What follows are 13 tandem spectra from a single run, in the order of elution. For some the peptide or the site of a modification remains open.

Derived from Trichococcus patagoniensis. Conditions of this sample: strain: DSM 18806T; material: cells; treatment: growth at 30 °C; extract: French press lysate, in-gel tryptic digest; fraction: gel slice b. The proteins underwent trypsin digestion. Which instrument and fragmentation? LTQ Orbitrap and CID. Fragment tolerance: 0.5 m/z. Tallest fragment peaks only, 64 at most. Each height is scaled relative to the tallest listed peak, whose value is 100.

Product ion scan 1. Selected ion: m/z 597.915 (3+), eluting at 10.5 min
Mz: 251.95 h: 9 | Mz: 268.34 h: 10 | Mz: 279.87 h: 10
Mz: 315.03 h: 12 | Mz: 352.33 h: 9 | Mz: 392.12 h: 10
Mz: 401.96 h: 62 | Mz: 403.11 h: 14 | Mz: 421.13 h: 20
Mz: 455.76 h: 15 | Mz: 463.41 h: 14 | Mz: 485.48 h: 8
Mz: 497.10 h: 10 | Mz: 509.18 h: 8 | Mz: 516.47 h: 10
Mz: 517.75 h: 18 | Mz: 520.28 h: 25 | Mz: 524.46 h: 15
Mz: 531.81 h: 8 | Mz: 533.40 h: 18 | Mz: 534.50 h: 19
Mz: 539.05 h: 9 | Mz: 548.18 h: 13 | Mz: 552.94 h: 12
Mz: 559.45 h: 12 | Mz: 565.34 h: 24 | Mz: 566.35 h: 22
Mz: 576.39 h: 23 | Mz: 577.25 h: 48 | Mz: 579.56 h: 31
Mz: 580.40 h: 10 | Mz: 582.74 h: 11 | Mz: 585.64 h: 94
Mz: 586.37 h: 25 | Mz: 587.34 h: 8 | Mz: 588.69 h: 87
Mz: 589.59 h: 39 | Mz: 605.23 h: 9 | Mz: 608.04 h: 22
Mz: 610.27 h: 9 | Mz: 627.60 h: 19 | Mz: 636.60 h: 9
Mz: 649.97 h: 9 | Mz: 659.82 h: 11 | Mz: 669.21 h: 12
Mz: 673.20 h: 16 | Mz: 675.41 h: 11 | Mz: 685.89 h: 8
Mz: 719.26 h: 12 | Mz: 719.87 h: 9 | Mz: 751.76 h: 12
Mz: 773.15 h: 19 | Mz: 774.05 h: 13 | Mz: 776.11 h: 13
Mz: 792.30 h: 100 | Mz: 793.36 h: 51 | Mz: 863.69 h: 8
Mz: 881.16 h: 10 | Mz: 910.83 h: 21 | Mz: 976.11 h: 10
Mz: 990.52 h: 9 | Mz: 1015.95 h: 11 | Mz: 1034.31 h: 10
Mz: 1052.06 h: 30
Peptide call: unidentified

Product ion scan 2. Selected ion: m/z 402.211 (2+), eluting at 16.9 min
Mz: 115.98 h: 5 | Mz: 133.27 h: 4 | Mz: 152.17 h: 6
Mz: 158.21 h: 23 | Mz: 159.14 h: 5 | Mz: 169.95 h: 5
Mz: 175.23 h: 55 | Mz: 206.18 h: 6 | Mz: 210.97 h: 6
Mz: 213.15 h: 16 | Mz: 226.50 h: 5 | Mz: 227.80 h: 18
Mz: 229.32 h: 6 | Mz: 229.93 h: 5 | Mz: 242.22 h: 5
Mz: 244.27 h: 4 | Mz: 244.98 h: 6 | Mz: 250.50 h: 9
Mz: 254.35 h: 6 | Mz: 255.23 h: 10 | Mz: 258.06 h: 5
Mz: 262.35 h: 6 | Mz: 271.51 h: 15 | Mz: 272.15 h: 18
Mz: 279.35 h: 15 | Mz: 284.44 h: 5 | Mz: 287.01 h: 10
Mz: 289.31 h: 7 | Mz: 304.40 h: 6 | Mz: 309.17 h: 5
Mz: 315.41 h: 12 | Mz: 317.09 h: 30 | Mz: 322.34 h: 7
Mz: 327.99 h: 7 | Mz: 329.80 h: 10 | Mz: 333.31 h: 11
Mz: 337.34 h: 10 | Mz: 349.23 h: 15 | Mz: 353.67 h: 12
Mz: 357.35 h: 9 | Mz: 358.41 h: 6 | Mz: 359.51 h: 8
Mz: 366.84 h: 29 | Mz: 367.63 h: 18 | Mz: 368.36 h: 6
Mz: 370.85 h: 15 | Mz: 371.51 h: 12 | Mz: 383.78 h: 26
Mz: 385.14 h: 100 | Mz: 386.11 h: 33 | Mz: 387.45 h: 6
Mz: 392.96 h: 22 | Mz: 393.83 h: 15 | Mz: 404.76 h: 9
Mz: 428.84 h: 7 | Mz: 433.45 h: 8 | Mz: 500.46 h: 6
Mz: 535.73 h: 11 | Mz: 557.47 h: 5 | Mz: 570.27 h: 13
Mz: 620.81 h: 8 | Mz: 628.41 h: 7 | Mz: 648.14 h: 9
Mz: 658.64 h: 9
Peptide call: not identified

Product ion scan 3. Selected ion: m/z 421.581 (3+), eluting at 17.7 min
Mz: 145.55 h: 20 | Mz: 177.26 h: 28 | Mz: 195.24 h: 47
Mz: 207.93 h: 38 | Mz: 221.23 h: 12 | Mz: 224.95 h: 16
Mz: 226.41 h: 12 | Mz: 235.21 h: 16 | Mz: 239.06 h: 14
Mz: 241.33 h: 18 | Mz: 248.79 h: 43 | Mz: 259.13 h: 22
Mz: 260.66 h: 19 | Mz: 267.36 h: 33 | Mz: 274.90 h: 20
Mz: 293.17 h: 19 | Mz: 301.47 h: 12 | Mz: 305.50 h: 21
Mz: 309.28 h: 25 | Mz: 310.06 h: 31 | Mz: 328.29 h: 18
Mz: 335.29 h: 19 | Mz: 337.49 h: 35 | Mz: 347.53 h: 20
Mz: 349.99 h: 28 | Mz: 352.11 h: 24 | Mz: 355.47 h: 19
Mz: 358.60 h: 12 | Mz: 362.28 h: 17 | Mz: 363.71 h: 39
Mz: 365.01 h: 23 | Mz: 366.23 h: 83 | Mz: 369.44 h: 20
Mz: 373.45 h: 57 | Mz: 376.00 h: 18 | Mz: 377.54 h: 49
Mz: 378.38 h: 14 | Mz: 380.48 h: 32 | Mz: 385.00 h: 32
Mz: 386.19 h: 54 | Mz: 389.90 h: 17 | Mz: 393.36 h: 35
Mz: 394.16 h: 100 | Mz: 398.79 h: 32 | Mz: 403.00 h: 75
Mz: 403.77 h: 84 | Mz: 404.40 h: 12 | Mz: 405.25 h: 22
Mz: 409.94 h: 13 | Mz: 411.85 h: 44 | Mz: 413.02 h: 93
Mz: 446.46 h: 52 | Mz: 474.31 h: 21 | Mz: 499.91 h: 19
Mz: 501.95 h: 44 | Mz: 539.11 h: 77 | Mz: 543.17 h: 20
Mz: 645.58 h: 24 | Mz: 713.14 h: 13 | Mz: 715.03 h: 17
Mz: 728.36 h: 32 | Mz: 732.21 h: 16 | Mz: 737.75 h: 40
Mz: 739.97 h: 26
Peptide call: unassigned

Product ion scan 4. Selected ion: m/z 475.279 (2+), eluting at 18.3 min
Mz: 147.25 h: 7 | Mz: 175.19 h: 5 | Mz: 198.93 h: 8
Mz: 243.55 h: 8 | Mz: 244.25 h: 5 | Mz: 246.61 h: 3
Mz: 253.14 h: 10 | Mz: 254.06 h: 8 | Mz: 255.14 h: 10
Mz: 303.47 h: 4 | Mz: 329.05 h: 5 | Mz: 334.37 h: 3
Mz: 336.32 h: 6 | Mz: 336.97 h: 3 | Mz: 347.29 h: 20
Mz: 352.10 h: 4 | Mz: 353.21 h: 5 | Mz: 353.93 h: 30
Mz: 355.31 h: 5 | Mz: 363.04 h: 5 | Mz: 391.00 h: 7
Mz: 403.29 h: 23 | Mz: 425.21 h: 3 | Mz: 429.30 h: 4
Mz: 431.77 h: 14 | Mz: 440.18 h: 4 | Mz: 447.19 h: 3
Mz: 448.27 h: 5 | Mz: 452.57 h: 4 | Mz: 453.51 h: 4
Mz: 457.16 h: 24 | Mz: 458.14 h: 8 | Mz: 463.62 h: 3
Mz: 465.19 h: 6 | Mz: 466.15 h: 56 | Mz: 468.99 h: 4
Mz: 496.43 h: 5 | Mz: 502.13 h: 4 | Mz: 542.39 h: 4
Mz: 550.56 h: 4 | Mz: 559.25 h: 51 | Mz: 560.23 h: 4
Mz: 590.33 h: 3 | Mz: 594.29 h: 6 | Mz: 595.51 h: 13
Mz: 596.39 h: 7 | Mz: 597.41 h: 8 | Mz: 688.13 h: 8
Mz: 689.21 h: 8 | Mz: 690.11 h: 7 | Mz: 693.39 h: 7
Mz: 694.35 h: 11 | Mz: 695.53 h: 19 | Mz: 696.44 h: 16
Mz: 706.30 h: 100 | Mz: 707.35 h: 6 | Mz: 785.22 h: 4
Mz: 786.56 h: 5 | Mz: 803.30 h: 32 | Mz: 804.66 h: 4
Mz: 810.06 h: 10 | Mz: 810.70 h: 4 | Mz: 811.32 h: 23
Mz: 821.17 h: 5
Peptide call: SGVFGNKLK
Confidence: 95%
Matched intensity: 47%
Cleavages seen: 6 of 8
Order not shown by the fragments: N6-L8
Interpreted peaks: 559.25 [y5], 706.30 [y6], 353.93 [y6²⁺], 403.29 [y7²⁺], 431.77 [y8²⁺], 391.00 [b4], 448.27 [b5], 803.30 [b8], 466.15 [precursor-H2O²⁺], 560.23 [y5 iso1], 707.35 [y6 iso1]

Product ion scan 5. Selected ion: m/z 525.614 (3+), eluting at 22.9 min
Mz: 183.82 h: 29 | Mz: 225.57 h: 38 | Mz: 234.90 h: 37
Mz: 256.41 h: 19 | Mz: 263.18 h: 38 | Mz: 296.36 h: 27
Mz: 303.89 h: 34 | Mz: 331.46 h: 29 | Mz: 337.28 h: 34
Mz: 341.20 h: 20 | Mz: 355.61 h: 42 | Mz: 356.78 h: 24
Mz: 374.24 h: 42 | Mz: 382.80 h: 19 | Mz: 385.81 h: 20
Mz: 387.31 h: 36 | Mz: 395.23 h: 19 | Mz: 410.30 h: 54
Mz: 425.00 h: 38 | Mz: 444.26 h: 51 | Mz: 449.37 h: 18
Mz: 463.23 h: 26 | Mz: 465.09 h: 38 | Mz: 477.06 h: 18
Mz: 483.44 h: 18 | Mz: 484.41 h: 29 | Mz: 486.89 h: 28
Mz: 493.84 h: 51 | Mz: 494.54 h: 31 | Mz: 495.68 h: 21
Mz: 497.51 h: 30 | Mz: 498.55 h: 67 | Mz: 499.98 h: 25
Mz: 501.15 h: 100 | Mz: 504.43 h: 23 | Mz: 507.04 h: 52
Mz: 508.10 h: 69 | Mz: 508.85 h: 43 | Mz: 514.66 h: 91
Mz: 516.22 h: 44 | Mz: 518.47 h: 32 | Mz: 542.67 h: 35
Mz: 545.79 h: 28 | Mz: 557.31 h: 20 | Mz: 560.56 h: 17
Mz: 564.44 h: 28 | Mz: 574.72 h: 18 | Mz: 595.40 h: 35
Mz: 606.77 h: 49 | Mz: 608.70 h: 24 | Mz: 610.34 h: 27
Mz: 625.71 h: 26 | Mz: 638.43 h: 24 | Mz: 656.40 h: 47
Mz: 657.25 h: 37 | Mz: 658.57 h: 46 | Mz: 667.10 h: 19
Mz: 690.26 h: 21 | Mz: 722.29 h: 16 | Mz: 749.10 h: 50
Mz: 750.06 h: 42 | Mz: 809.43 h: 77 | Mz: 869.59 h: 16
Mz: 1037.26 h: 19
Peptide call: unknown

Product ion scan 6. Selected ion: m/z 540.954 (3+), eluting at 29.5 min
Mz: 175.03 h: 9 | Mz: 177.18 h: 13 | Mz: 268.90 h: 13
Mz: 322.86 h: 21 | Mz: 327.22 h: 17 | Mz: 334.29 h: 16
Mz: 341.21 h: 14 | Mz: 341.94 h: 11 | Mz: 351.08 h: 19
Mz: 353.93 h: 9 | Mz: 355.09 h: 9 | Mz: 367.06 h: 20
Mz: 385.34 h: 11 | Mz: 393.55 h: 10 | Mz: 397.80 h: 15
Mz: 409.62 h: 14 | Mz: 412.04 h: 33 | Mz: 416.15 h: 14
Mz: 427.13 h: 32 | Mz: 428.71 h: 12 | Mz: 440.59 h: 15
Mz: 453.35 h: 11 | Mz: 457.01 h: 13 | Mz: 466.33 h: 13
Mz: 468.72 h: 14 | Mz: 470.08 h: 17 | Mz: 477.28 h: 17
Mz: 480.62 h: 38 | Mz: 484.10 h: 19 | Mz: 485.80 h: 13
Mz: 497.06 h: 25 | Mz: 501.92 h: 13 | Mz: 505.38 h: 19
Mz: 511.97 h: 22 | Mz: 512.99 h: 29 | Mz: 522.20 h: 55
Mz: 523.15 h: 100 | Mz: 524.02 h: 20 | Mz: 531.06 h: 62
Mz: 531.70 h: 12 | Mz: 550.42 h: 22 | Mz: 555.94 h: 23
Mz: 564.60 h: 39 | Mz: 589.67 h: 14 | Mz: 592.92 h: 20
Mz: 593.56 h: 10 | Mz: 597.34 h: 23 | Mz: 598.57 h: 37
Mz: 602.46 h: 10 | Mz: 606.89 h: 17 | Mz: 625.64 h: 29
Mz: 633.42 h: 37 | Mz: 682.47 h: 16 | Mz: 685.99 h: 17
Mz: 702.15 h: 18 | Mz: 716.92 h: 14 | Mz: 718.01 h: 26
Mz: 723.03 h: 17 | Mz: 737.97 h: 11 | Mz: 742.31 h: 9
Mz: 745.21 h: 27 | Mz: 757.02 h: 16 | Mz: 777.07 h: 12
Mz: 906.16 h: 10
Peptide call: no peptide assigned

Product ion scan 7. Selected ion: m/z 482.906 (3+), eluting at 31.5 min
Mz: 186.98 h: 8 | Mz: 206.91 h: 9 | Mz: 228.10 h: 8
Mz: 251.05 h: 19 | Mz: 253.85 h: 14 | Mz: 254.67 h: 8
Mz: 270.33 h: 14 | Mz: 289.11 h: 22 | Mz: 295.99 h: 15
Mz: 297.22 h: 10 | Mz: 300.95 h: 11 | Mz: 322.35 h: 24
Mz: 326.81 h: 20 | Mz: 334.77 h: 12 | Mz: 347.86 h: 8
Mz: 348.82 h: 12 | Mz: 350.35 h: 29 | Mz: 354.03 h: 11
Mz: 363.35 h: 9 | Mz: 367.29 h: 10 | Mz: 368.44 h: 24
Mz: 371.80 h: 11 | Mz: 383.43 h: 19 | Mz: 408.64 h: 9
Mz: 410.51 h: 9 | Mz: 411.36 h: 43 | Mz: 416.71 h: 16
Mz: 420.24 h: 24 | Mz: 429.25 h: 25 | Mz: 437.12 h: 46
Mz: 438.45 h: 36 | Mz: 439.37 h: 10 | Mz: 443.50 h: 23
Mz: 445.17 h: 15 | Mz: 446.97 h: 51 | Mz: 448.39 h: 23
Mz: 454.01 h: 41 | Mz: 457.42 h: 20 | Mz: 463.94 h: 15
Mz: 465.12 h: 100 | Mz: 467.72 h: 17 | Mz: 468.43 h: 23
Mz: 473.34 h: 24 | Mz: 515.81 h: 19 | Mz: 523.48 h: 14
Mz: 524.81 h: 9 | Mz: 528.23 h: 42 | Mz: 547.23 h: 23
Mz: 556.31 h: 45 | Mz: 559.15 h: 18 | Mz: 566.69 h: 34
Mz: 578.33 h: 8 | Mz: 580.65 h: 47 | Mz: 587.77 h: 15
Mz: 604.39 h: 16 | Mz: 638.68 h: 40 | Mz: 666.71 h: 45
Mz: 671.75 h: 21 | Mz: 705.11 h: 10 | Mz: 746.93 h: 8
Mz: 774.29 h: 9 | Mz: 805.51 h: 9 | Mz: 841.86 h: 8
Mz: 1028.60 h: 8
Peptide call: NGWDRLPVC[+57.0215]MAK
Confidence: 55%
Other possibilities: none of these (45%)
Interpreted peaks: 638.68 [y10²⁺], 666.71 [y11²⁺], 473.34 [b4], 371.80 [b6²⁺], 420.24 [b7²⁺], 411.36 [b7-H2O²⁺], 445.17 [y11³⁺ or a4]

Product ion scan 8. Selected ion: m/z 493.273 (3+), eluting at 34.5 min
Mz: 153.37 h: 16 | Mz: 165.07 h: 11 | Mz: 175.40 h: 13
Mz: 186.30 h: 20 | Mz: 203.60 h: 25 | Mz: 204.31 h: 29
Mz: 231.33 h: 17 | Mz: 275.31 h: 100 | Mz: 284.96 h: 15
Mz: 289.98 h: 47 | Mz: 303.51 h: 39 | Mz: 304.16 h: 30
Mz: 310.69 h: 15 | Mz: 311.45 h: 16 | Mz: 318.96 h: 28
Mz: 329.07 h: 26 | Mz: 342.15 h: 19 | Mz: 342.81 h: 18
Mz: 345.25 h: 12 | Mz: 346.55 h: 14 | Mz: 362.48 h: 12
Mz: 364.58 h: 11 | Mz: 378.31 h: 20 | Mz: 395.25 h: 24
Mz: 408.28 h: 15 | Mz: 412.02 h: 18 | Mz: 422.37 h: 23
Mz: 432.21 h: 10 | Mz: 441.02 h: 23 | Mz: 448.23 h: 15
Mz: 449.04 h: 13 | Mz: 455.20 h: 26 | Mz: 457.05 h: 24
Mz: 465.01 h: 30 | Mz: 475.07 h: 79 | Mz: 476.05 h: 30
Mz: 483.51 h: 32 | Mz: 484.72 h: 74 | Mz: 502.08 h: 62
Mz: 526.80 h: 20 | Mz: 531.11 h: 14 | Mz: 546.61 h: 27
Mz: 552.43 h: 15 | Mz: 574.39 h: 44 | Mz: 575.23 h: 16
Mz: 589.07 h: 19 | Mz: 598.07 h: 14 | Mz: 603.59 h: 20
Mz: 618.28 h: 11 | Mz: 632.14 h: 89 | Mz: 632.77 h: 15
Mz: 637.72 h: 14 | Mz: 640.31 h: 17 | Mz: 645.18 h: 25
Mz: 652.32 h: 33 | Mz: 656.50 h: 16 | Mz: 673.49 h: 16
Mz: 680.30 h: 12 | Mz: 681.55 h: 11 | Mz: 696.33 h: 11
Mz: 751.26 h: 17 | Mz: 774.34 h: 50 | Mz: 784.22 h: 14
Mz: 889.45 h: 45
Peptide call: not identified

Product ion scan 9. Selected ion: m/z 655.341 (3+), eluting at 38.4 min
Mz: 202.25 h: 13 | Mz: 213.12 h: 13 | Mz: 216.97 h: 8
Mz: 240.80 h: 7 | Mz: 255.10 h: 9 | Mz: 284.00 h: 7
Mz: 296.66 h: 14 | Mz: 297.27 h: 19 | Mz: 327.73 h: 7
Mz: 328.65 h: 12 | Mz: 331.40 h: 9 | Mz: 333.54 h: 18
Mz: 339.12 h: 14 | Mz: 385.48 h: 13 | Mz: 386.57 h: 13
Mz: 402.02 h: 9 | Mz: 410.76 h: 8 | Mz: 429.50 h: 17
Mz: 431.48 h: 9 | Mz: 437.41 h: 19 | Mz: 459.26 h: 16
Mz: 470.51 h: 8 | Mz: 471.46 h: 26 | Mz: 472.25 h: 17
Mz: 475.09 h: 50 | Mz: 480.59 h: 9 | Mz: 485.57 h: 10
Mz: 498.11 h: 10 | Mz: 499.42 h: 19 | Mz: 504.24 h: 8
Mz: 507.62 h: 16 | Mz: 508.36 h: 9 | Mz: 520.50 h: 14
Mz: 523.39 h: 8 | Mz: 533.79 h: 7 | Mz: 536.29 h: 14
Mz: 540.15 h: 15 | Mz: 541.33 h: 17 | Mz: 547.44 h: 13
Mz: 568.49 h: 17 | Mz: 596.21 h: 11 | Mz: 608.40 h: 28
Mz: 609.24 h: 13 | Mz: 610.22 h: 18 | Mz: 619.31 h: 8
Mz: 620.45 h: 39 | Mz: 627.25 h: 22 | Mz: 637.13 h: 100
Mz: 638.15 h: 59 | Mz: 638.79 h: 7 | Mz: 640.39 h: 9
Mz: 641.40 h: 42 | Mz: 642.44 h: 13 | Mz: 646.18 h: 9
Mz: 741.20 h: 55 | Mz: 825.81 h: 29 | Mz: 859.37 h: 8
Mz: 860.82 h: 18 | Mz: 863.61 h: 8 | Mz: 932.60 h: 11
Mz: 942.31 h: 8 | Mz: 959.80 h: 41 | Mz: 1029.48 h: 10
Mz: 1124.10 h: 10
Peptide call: no peptide assigned

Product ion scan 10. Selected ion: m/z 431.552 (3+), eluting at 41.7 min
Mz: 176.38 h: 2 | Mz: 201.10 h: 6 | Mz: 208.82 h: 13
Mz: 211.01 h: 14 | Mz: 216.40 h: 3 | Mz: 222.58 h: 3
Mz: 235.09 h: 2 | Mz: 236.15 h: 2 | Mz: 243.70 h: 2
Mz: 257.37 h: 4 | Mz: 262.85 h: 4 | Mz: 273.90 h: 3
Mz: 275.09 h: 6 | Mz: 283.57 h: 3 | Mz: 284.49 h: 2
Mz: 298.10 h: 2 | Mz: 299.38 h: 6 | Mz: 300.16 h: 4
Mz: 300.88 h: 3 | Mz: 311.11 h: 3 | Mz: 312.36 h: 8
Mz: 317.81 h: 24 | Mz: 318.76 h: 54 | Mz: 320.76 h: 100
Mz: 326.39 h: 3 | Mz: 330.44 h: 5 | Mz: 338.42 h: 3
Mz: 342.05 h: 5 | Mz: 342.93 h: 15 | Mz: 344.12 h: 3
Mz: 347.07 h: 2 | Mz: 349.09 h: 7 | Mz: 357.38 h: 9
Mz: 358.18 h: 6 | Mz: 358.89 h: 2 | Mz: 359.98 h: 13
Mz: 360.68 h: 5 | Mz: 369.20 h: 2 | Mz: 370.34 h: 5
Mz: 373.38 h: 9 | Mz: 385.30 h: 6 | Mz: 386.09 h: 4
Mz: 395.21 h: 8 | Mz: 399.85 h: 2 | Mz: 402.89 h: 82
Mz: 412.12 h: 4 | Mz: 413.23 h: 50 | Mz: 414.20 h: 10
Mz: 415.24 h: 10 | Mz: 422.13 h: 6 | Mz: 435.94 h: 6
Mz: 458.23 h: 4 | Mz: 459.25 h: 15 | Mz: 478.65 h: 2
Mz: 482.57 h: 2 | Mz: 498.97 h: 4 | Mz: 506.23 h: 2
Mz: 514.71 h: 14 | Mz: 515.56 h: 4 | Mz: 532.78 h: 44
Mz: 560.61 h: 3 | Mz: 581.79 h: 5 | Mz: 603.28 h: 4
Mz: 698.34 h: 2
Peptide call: unassigned

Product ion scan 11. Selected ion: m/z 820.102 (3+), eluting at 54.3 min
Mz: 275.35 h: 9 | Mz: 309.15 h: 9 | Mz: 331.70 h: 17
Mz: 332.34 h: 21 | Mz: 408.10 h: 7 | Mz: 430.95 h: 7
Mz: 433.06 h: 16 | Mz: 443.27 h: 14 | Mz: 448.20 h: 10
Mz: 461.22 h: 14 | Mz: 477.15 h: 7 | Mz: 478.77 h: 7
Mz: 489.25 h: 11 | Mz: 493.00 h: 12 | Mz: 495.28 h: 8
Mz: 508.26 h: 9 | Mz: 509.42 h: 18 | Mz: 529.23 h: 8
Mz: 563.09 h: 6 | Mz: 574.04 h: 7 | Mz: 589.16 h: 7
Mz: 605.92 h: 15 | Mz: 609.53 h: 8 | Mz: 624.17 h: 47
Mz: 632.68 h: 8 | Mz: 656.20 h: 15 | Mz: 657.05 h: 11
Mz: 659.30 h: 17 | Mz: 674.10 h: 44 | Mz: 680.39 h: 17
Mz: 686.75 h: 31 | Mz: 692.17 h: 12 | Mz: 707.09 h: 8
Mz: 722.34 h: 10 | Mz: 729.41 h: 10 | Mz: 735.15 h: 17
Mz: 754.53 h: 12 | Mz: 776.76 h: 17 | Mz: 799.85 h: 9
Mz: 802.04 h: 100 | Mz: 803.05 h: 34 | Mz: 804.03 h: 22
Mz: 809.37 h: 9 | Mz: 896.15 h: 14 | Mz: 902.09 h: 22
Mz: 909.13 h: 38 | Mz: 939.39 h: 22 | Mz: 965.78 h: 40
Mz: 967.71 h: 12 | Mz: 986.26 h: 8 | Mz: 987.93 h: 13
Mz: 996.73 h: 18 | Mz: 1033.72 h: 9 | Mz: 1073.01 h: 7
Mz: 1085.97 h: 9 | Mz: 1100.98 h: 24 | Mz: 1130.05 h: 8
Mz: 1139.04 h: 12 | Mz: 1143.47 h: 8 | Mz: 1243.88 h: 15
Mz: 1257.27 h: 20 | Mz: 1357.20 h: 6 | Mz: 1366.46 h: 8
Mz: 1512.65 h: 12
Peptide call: no peptide assigned

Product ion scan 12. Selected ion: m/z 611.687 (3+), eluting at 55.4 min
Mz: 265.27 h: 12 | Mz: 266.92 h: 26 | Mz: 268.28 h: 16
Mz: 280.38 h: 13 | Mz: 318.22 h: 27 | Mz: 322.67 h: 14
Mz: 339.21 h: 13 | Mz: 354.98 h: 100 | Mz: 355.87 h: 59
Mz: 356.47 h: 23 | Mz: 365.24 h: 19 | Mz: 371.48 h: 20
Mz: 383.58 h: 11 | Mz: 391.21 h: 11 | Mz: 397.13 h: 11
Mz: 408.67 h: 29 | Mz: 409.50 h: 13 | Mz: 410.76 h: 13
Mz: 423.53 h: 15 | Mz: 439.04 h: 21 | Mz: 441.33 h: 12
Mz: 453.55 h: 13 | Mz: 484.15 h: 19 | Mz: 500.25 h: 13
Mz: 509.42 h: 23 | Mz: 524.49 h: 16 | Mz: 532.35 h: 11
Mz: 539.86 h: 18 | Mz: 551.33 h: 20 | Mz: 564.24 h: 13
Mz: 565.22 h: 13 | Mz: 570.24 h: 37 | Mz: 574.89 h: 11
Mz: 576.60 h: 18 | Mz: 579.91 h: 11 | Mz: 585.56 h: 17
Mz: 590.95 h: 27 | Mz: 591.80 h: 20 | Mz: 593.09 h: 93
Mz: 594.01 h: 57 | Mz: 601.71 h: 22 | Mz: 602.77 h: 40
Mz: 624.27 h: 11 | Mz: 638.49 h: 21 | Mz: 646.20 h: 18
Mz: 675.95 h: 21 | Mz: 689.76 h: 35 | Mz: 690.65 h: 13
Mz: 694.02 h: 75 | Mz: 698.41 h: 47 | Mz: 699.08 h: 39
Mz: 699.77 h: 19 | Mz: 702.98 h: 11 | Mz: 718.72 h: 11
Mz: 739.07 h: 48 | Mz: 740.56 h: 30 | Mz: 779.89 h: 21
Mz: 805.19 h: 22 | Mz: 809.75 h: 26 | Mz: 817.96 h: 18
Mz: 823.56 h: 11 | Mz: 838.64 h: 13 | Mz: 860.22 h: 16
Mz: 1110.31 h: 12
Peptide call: none found

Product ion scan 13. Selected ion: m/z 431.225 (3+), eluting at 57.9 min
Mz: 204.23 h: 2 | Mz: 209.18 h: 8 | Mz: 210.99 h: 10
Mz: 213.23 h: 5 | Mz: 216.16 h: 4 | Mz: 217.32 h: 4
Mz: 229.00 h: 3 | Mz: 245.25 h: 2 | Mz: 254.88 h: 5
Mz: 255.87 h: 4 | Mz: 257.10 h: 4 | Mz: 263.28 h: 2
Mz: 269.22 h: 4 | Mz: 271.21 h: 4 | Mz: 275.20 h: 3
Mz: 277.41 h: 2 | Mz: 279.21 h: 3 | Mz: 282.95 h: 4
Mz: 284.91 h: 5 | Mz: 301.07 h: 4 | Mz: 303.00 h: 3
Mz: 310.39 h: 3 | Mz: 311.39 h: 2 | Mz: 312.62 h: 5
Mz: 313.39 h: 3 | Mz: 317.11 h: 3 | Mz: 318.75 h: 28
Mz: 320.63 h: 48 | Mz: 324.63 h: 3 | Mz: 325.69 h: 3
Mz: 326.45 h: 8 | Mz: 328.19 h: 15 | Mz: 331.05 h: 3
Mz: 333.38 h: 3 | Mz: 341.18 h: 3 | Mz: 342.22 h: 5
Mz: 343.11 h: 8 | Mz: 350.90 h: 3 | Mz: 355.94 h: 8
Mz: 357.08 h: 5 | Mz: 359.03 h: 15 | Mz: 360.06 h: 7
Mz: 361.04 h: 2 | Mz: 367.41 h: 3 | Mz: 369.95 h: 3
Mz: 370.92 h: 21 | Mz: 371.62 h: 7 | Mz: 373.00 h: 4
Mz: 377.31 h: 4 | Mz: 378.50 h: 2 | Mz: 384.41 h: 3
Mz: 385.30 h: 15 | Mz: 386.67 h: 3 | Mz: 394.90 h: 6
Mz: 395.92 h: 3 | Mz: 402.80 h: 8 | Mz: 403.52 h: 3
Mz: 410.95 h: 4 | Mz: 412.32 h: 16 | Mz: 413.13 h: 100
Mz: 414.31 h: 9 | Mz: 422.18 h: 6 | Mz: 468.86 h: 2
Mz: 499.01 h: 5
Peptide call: no reliable match